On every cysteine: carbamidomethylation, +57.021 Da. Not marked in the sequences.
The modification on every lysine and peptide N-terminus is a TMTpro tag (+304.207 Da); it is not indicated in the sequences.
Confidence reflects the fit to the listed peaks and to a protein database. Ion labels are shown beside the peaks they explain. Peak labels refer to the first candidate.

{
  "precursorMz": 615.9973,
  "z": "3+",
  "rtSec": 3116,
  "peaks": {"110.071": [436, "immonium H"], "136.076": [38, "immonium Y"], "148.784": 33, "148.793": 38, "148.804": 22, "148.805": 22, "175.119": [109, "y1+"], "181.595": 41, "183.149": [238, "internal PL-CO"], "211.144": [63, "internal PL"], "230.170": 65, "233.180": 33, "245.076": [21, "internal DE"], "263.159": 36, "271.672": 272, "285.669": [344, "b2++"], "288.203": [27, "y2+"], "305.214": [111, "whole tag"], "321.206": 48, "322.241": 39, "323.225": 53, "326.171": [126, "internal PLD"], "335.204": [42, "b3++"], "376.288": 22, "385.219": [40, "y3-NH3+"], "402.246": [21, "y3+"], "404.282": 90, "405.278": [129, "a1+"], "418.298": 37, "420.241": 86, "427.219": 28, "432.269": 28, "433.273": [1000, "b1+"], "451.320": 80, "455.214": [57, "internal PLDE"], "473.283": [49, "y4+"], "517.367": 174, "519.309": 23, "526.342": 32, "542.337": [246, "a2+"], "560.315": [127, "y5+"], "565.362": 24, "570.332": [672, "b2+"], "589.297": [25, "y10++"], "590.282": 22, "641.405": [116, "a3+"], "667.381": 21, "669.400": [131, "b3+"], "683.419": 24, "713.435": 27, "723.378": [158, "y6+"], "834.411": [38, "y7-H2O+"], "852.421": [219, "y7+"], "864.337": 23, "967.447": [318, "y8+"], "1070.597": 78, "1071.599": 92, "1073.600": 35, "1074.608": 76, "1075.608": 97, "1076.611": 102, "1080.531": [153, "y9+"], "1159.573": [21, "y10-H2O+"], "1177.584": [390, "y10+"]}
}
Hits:
1) QHVPLDEYSANLR, probability 99%
Modified residues: only the fixed ones; Molecular formula: C75[13C]7H129N21[15N]2O25; Theoretical neutral mass: 1844.9706 Da; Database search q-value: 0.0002; Source protein: Isoamyl acetate-hydrolyzing esterase 1 homolog (Iah1, Q9DB29); Taxon: Mus musculus; Precursor neutral mass: 1844.970 Da; Residues the ladder does not order: none

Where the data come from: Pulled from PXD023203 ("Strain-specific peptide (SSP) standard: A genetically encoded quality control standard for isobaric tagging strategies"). Derived from Mus musculus. A TMTpro 16-plex reference sample built from liver proteomes of eight genetically divergent mouse strains serves as a standard to measure reporter-ion interference, using peptides carrying strain-specific missense variants. The same mixed standard was injected in triplicate with three acquisition methods (high-resolution MS2, SPS-MS3, real-time-search MS3), each with and without FAIMS ion mobility. Mouse liver proteins digested with trypsin, peptides labelled with TMTpro 16-plex, pooled 1:1 across channels, C18 SPE; Orbitrap Eclipse LC-MS with hrMS2, SPS-MS3 or RTS-MS3 acquisition, with or without FAIMS. Conditions of this sample: material: liver; mixed channels: liver from 8 mouse strains (129S1/SvImJ, A/J, C57BL/6J, CAST/EiJ, NOD/ShiLtJ, NZO/HlLtJ, PWK/PhJ, WSB/EiJ). Proteolytic enzyme: trypsin. Mass spectrometer: Orbitrap Eclipse. Fragmentation method: HCD.